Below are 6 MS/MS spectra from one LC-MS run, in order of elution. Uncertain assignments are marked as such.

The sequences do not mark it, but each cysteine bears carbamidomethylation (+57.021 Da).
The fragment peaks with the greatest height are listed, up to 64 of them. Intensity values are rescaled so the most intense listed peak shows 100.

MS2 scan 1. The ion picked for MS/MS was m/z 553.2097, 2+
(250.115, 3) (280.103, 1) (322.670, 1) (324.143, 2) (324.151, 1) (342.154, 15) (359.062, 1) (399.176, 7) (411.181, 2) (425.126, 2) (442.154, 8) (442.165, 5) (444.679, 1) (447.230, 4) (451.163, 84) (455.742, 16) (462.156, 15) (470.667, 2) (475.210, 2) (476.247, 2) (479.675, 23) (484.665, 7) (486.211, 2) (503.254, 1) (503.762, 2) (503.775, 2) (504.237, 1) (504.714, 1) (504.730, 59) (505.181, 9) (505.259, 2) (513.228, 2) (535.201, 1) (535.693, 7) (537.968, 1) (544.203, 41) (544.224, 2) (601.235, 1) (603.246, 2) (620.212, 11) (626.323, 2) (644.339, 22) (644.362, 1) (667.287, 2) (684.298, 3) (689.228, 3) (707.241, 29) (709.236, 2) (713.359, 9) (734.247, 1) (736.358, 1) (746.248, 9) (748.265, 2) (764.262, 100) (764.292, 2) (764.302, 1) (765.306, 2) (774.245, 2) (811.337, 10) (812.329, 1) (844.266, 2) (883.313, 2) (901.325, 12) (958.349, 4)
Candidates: {"FGHGSDY(ph)SR": "99%"}
Mass error: +2.0 ppm
Cleavages seen: 7 of 8
Labelled peaks:
(250.115, 3)[unknown] (280.103, 1)[unknown] (322.670, 1)[unknown] (324.143, 2)[b3-18] (324.151, 1)[unknown] (342.154, 15)[b3] (359.062, 1)[internal DY(ph)] (399.176, 7)[b4] (411.181, 2)[unknown] (425.126, 2)[unknown] (442.154, 8)[y7-18^2] (442.165, 5)[unknown] (444.679, 1)[unknown] (447.230, 4)[unknown] (451.163, 84)[y7^2] (455.742, 16)[unknown] (462.156, 15)[unknown] (470.667, 2)[y8-18^2] (475.210, 2)[unknown] (476.247, 2)[unknown] (479.675, 23)[y8^2] (484.665, 7)[unknown] (486.211, 2)[b5] (503.254, 1)[unknown] (503.762, 2)[unknown] (503.775, 2)[unknown] (504.237, 1)[unknown] (504.714, 1)[unknown] (504.730, 59)[unknown] (505.181, 9)[y3] (505.259, 2)[unknown] (513.228, 2)[unknown] (535.201, 1)[unknown] (535.693, 7)[unknown] (537.968, 1)[unknown] (544.203, 41)[parent-18^2] (544.224, 2)[unknown] (601.235, 1)[b6] (603.246, 2)[unknown] (620.212, 11)[y4] (626.323, 2)[unknown] (644.339, 22)[unknown] (644.362, 1)[unknown] (667.287, 2)[unknown] (684.298, 3)[unknown] (689.228, 3)[y5-18] (707.241, 29)[y5] (709.236, 2)[unknown] (713.359, 9)[unknown] (734.247, 1)[unknown] (736.358, 1)[unknown] (746.248, 9)[y6-18] (748.265, 2)[unknown] (764.262, 100)[y6] (764.292, 2)[unknown] (764.302, 1)[unknown] (765.306, 2)[unknown] (774.245, 2)[unknown] (811.337, 10)[unknown] (812.329, 1)[unknown] (844.266, 2)[b7] (883.313, 2)[y7-18] (901.325, 12)[y7] (958.349, 4)[y8]

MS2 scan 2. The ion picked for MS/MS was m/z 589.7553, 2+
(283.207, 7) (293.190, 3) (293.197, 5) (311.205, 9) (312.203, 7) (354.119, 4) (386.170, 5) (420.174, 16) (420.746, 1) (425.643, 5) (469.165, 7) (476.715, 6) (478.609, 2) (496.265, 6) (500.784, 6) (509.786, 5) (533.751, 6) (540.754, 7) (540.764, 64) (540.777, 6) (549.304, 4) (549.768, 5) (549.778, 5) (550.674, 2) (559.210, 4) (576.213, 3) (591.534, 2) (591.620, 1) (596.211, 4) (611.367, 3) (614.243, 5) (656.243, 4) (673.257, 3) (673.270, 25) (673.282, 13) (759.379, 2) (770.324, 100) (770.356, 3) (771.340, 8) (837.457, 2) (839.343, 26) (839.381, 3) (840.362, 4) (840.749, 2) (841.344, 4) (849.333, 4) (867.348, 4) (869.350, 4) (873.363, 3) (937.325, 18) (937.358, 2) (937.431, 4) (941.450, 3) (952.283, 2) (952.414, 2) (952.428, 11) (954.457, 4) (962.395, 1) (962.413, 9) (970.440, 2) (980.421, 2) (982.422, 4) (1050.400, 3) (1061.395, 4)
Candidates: {"KIS(ph)PPSY(ph)AR": "99%"}
Mass error: +2.3 ppm
Cleavages seen: 5 of 8
Labelled peaks:
(283.207, 7)[unknown] (293.190, 3)[unknown] (293.197, 5)[unknown] (311.205, 9)[b3-98] (312.203, 7)[unknown] (354.119, 4)[unknown] (386.170, 5)[unknown] (420.174, 16)[y7-98^2] (420.746, 1)[unknown] (425.643, 5)[unknown] (469.165, 7)[y7^2] (476.715, 6)[y8-98^2] (478.609, 2)[unknown] (496.265, 6)[unknown] (500.784, 6)[unknown] (509.786, 5)[unknown] (533.751, 6)[unknown] (540.754, 7)[unknown] (540.764, 64)[parent-98^2] (540.777, 6)[unknown] (549.304, 4)[unknown] (549.768, 5)[unknown] (549.778, 5)[unknown] (550.674, 2)[unknown] (559.210, 4)[unknown] (576.213, 3)[y4] (591.534, 2)[unknown] (591.620, 1)[unknown] (596.211, 4)[internal PPSY(ph)A] (611.367, 3)[unknown] (614.243, 5)[unknown] (656.243, 4)[y5-17] (673.257, 3)[unknown] (673.270, 25)[y5] (673.282, 13)[unknown] (759.379, 2)[unknown] (770.324, 100)[y6] (770.356, 3)[unknown] (771.340, 8)[unknown] (837.457, 2)[unknown] (839.343, 26)[y7-98] (839.381, 3)[unknown] (840.362, 4)[unknown] (840.749, 2)[unknown] (841.344, 4)[unknown] (849.333, 4)[unknown] (867.348, 4)[unknown] (869.350, 4)[unknown] (873.363, 3)[unknown] (937.325, 18)[y7] (937.358, 2)[unknown] (937.431, 4)[unknown] (941.450, 3)[unknown] (952.283, 2)[unknown] (952.414, 2)[unknown] (952.428, 11)[y8-98] (954.457, 4)[unknown] (962.395, 1)[unknown] (962.413, 9)[unknown] (970.440, 2)[unknown] (980.421, 2)[unknown] (982.422, 4)[unknown] (1050.400, 3)[y8] (1061.395, 4)[unknown]

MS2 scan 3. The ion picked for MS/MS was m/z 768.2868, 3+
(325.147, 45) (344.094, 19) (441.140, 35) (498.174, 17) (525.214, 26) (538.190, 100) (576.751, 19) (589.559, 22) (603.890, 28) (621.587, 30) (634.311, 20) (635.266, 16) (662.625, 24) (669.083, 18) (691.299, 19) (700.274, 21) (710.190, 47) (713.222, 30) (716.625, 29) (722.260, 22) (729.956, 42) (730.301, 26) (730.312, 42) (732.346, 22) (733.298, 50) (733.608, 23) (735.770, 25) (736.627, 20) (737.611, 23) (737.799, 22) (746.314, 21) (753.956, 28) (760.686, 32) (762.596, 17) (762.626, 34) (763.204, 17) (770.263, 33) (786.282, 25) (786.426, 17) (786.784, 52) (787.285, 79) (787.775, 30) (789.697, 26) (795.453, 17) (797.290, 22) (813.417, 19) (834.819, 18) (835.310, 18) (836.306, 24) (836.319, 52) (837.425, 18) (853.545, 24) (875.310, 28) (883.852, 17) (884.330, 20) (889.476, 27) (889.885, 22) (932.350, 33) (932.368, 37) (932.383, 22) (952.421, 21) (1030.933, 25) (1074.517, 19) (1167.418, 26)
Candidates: {"DHMNASAQGHS(ph)PEEPPPPSS(ph)A": "40%", "DHMNASAQGHS(ph)PEEPPPPS(ph)SA": "40%"}
Labelled peaks, taking the likeliest candidate:
(325.147, 45)[unknown] (344.094, 19)[unknown] (441.140, 35)[y4] (498.174, 17)[b4] (525.214, 26)[b10^2] (538.190, 100)[y5] (576.751, 19)[unknown] (589.559, 22)[unknown] (603.890, 28)[unknown] (621.587, 30)[unknown] (634.311, 20)[y7-98] (635.266, 16)[unknown] (662.625, 24)[unknown] (669.083, 18)[unknown] (691.299, 19)[unknown] (700.274, 21)[unknown] (710.190, 47)[unknown] (713.222, 30)[unknown] (716.625, 29)[unknown] (722.260, 22)[unknown] (729.956, 42)[unknown] (730.301, 26)[unknown] (730.312, 42)[unknown] (732.346, 22)[unknown] (733.298, 50)[unknown] (733.608, 23)[unknown] (735.770, 25)[unknown] (736.627, 20)[unknown] (737.611, 23)[unknown] (737.799, 22)[unknown] (746.314, 21)[unknown] (753.956, 28)[unknown] (760.686, 32)[unknown] (762.596, 17)[unknown] (762.626, 34)[unknown] (763.204, 17)[unknown] (770.263, 33)[unknown] (786.282, 25)[b14^2] (786.426, 17)[unknown] (786.784, 52)[unknown] (787.285, 79)[unknown] (787.775, 30)[unknown] (789.697, 26)[unknown] (795.453, 17)[unknown] (797.290, 22)[unknown] (813.417, 19)[unknown] (834.819, 18)[b15^2] (835.310, 18)[unknown] (836.306, 24)[unknown] (836.319, 52)[unknown] (837.425, 18)[unknown] (853.545, 24)[unknown] (875.310, 28)[unknown] (883.852, 17)[unknown] (884.330, 20)[unknown] (889.476, 27)[unknown] (889.885, 22)[unknown] (932.350, 33)[unknown] (932.368, 37)[unknown] (932.383, 22)[unknown] (952.421, 21)[unknown] (1030.933, 25)[unknown] (1074.517, 19)[unknown] (1167.418, 26)[unknown]

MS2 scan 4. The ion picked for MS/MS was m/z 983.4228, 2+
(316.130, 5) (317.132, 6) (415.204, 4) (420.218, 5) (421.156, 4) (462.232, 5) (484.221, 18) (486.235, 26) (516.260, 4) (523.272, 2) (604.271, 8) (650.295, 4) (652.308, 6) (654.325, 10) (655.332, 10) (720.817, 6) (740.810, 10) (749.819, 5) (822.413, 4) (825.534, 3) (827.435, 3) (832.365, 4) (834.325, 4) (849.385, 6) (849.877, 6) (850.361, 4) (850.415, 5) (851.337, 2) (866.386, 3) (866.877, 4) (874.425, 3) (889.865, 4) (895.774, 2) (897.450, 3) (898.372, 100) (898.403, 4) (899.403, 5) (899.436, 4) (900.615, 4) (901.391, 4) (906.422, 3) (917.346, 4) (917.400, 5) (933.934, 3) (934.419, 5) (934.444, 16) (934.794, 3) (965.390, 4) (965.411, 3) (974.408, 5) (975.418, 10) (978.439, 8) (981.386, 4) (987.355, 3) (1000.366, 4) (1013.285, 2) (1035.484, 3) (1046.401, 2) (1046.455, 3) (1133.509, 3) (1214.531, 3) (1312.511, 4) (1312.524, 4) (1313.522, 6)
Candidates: {"AVPM(ox)APAPAS(ph)PGSSNDSSAR": "45%", "AVPM(ox)APAPASPGSS(ph)NDSSAR": "20%", "AVPM(ox)APAPASPGS(ph)SNDSSAR": "15%"}
Labelled peaks, taking the likeliest candidate:
(316.130, 5)[internal PM(ox)A] (317.132, 6)[unknown] (415.204, 4)[b4] (420.218, 5)[y4] (421.156, 4)[unknown] (462.232, 5)[unknown] (484.221, 18)[internal PM(ox)APA] (486.235, 26)[b5] (516.260, 4)[unknown] (523.272, 2)[unknown] (604.271, 8)[unknown] (650.295, 4)[unknown] (652.308, 6)[unknown] (654.325, 10)[b7] (655.332, 10)[unknown] (720.817, 6)[unknown] (740.810, 10)[y15^2] (749.819, 5)[unknown] (822.413, 4)[b9] (825.534, 3)[unknown] (827.435, 3)[unknown] (832.365, 4)[unknown] (834.325, 4)[unknown] (849.385, 6)[y18-98^2] (849.877, 6)[unknown] (850.361, 4)[unknown] (850.415, 5)[unknown] (851.337, 2)[unknown] (866.386, 3)[unknown] (866.877, 4)[unknown] (874.425, 3)[unknown] (889.865, 4)[unknown] (895.774, 2)[unknown] (897.450, 3)[unknown] (898.372, 100)[y18^2] (898.403, 4)[unknown] (899.403, 5)[unknown] (899.436, 4)[unknown] (900.615, 4)[unknown] (901.391, 4)[unknown] (906.422, 3)[unknown] (917.346, 4)[unknown] (917.400, 5)[unknown] (933.934, 3)[unknown] (934.419, 5)[unknown] (934.444, 16)[unknown] (934.794, 3)[unknown] (965.390, 4)[unknown] (965.411, 3)[unknown] (974.408, 5)[parent-18^2] (975.418, 10)[unknown] (978.439, 8)[unknown] (981.386, 4)[unknown] (987.355, 3)[unknown] (1000.366, 4)[unknown] (1013.285, 2)[unknown] (1035.484, 3)[unknown] (1046.401, 2)[unknown] (1046.455, 3)[unknown] (1133.509, 3)[unknown] (1214.531, 3)[y13-98] (1312.511, 4)[y13] (1312.524, 4)[unknown] (1313.522, 6)[y13 13C]

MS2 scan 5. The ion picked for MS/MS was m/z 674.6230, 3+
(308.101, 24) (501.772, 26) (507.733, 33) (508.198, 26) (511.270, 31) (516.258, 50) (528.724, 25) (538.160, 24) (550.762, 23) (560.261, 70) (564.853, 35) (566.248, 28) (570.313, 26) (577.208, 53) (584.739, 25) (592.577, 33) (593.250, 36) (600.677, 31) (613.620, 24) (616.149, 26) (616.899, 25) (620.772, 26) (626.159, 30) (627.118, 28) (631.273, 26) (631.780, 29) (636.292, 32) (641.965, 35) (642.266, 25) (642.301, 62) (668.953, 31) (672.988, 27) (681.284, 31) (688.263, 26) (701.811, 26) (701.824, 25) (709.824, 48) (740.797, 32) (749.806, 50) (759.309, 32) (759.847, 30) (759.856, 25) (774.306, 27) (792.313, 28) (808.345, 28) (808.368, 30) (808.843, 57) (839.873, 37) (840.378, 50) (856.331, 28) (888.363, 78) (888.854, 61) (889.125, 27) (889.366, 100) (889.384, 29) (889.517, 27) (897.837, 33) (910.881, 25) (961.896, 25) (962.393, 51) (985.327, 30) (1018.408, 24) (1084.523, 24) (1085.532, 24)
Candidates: {"VFCVEEEDS(ph)ESSLQKR": "30%", "VFCVEEEDSESS(ph)LQKR": "30%", "VFCVEEEDSES(ph)SLQKR": "30%"}
Labelled peaks, taking the likeliest candidate:
(308.101, 24)[unknown] (501.772, 26)[unknown] (507.733, 33)[y8^2] (508.198, 26)[unknown] (511.270, 31)[unknown] (516.258, 50)[y9-98^2] (528.724, 25)[unknown] (538.160, 24)[unknown] (550.762, 23)[unknown] (560.261, 70)[unknown] (564.853, 35)[unknown] (566.248, 28)[unknown] (570.313, 26)[unknown] (577.208, 53)[unknown] (584.739, 25)[unknown] (592.577, 33)[y14^3] (593.250, 36)[unknown] (600.677, 31)[unknown] (613.620, 24)[unknown] (616.149, 26)[unknown] (616.899, 25)[unknown] (620.772, 26)[y10-18^2] (626.159, 30)[unknown] (627.118, 28)[unknown] (631.273, 26)[unknown] (631.780, 29)[unknown] (636.292, 32)[unknown] (641.965, 35)[parent-98^3] (642.266, 25)[unknown] (642.301, 62)[parent-98^3 13C] (668.953, 31)[parent-17^3] (672.988, 27)[unknown] (681.284, 31)[unknown] (688.263, 26)[unknown] (701.811, 26)[unknown] (701.824, 25)[unknown] (709.824, 48)[y12-98^2] (740.797, 32)[unknown] (749.806, 50)[y12-18^2] (759.309, 32)[unknown] (759.847, 30)[unknown] (759.856, 25)[unknown] (774.306, 27)[unknown] (792.313, 28)[unknown] (808.345, 28)[y13^2] (808.368, 30)[unknown] (808.843, 57)[unknown] (839.873, 37)[unknown] (840.378, 50)[unknown] (856.331, 28)[unknown] (888.363, 78)[y14^2] (888.854, 61)[unknown] (889.125, 27)[unknown] (889.366, 100)[unknown] (889.384, 29)[unknown] (889.517, 27)[unknown] (897.837, 33)[unknown] (910.881, 25)[unknown] (961.896, 25)[y15^2] (962.393, 51)[y15^2 13C] (985.327, 30)[unknown] (1018.408, 24)[unknown] (1084.523, 24)[unknown] (1085.532, 24)[unknown]

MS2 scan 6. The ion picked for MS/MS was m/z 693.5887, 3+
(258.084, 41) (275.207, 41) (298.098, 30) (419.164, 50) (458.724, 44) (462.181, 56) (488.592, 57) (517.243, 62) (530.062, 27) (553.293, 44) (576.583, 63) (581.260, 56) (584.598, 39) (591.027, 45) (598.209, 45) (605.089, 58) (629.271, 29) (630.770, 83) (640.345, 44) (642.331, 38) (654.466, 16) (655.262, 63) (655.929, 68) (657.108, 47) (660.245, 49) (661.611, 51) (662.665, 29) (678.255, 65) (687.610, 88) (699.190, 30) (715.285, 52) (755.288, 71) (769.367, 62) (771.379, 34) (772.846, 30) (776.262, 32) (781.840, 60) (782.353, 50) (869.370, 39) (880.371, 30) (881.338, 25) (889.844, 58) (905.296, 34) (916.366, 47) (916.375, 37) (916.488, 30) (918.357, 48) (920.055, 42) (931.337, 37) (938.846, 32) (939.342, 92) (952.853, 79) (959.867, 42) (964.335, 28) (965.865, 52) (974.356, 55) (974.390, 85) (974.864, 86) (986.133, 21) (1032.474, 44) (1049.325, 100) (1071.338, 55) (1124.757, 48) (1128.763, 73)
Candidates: {"MADTSSMDEDFES(ph)DYKK": "60%", "MADTSS(ph)MDEDFESDYKK": "15%", "MADTS(ph)SMDEDFESDYKK": "10%"}
Labelled peaks, taking the likeliest candidate:
(258.084, 41)[unknown] (275.207, 41)[y2] (298.098, 30)[unknown] (419.164, 50)[b4] (458.724, 44)[unknown] (462.181, 56)[unknown] (488.592, 57)[unknown] (517.243, 62)[unknown] (530.062, 27)[unknown] (553.293, 44)[y4] (576.583, 63)[unknown] (581.260, 56)[unknown] (584.598, 39)[unknown] (591.027, 45)[unknown] (598.209, 45)[unknown] (605.089, 58)[unknown] (629.271, 29)[y10-98^2] (630.770, 83)[unknown] (640.345, 44)[unknown] (642.331, 38)[unknown] (654.466, 16)[unknown] (655.262, 63)[unknown] (655.929, 68)[unknown] (657.108, 47)[unknown] (660.245, 49)[unknown] (661.611, 51)[unknown] (662.665, 29)[unknown] (678.255, 65)[y10^2] (687.610, 88)[unknown] (699.190, 30)[unknown] (715.285, 52)[unknown] (755.288, 71)[unknown] (769.367, 62)[unknown] (771.379, 34)[unknown] (772.846, 30)[unknown] (776.262, 32)[unknown] (781.840, 60)[unknown] (782.353, 50)[unknown] (869.370, 39)[unknown] (880.371, 30)[unknown] (881.338, 25)[y14^2] (889.844, 58)[y15-98^2] (905.296, 34)[unknown] (916.366, 47)[unknown] (916.375, 37)[unknown] (916.488, 30)[unknown] (918.357, 48)[unknown] (920.055, 42)[unknown] (931.337, 37)[unknown] (938.846, 32)[y15^2] (939.342, 92)[unknown] (952.853, 79)[unknown] (959.867, 42)[unknown] (964.335, 28)[unknown] (965.865, 52)[y16-17^2] (974.356, 55)[y16^2] (974.390, 85)[unknown] (974.864, 86)[y16^2 13C] (986.133, 21)[unknown] (1032.474, 44)[unknown] (1049.325, 100)[unknown] (1071.338, 55)[unknown] (1124.757, 48)[unknown] (1128.763, 73)[unknown]

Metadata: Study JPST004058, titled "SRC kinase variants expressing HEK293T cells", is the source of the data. Sample organism: Homo sapiens. Recorded for this sample: strain: HEK293T; material: cell lysate; extract: TiO2 phosphopeptide enrichment. Proteins were proteolysed with trypsin.